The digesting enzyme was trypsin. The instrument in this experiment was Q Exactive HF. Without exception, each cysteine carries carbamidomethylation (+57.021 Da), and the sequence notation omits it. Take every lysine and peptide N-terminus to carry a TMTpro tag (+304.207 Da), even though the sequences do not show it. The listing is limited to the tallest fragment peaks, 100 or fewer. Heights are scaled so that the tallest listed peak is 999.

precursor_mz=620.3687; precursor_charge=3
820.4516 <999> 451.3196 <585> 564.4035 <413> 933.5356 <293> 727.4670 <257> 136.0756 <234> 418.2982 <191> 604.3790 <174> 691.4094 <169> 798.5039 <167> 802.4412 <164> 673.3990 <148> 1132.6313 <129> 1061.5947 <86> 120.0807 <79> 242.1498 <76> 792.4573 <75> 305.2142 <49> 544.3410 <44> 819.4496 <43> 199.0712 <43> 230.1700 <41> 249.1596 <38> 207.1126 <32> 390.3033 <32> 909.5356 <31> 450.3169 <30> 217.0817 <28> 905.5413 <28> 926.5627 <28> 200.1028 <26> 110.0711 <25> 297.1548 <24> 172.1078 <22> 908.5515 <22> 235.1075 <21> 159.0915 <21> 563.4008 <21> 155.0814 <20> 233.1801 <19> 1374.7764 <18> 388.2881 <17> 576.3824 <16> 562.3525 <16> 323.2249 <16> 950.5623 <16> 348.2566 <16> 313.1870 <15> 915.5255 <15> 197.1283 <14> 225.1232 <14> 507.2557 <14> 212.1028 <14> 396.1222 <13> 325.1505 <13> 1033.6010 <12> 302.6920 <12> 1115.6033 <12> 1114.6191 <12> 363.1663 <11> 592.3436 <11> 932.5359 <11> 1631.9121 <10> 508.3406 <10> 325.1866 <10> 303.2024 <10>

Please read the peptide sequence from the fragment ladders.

Precursor m/z = 620.3687, charge = 3+, neutral mass = 1858.084 Da.

y series, C-terminal end first, starting from the mass of water plus a proton (19.018):
y1 451.3196: +432.3018 = K(+304.21)
y2 564.4035: +113.0839 = L/I
y3 727.4670: +163.0635 = Y
y4 798.5039: +71.0369 = A
y5 926.5627: +128.0588 = Q
Going from the last y ion to the whole peptide (MH+): 932.53 = a gap that this step does not resolve

With a proton (1.007) as the starting point, the b ladder from the N-terminus reads:
b1 418.2982: +417.2909 = L/I with the terminal +304.21
b2 604.3790: +186.0808 = W
b3 691.4094: +87.0304 = S
b4 820.4516: +129.0422 = E
b5 933.5356: +113.0840 = L/I
b6 1061.5947: +128.0591 = Q
b7 1132.6313: +71.0366 = A
Final b -> MH+ less water: 708.45 = a gap that this step does not resolve

Calculated mass 1858.085 Da; matched peptide IWSELQAYIK. Note that the steps do not separate L from I.

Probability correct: 0.99
Fragment matches: 136.0756 [immonium Y], 159.0915 [immonium W], 172.1078 [internal QA-CO], 199.0712 [internal SE-H2O], 200.1028 [internal QA], 207.1126 [internal AY-CO], 217.0817 [internal SE], 235.1075 [internal AY], 242.1498 [internal LQ], 305.2142 [cleaved tag], 313.1870 [internal LQA], 363.1663 [internal QAY], 390.3033 [a1+], 418.2982 [b1+], 451.3196 [y1+], 564.4035 [y2+], 576.3824 [a2+], 604.3790 [b2+], 673.3990 [b3-H2O+], 691.4094 [b3+], 727.4670 [y3+], 792.4573 [a4+], 798.5039 [y4+], 802.4412 [b4-H2O+], 820.4516 [b4+], 905.5413 [a5+], 909.5356 [y5-NH3+], 915.5255 [b5-H2O+], 926.5627 [y5+], 933.5356 [b5+], 1033.6010 [a6+], 1061.5947 [b6+], 1114.6191 [b7-H2O+], 1115.6033 [b7-NH3+], 1132.6313 [b7+]